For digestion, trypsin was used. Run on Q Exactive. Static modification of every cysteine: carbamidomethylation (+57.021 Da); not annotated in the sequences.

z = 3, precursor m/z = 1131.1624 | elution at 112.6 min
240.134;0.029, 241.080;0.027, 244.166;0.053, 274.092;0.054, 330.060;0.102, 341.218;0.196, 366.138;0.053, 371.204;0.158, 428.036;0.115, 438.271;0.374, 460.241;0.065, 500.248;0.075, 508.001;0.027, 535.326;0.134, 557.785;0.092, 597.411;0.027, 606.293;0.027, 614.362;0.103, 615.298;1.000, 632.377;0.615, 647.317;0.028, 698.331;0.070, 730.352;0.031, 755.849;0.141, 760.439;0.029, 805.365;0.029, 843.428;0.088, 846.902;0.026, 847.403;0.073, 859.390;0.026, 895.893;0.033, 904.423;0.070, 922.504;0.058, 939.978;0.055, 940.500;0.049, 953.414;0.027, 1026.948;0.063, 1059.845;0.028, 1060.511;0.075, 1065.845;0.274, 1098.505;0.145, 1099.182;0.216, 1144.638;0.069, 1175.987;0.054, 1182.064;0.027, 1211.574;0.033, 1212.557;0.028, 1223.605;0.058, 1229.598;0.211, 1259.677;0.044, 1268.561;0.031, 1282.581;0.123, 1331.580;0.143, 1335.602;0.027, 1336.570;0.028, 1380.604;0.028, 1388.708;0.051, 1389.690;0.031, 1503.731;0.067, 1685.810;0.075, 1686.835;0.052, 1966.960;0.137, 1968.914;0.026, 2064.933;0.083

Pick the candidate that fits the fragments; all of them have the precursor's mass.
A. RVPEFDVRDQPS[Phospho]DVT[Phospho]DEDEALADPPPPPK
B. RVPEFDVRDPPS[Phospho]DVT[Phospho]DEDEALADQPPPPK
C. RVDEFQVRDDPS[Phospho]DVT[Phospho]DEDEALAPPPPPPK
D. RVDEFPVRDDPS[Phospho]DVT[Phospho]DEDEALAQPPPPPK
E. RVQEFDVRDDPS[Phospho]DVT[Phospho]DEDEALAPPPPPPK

D

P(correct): 0.99
Peak identities:
mz,ion
244.166,y2
341.218,y3
438.271,y4
535.326,y5
632.377,y6
760.439,y7
1144.638,y11
1259.677,y12
1388.708,y13
1503.731,y14
371.204,b3
500.248,b4
647.317,b5
843.428,b7
557.785,b9(2+)
1229.598,b10
615.298,b10(2+)
2064.933,y19-98
1211.574,b10-18
1212.557,b10-17
606.293,b10-18(2+)
698.331,b12-98(2+)
755.849,b13-98(2+)
895.893,b15-98(2+)
953.414,b16-98(2+)
1331.580,b23-98(2+)
1098.505,precursor-98(3+)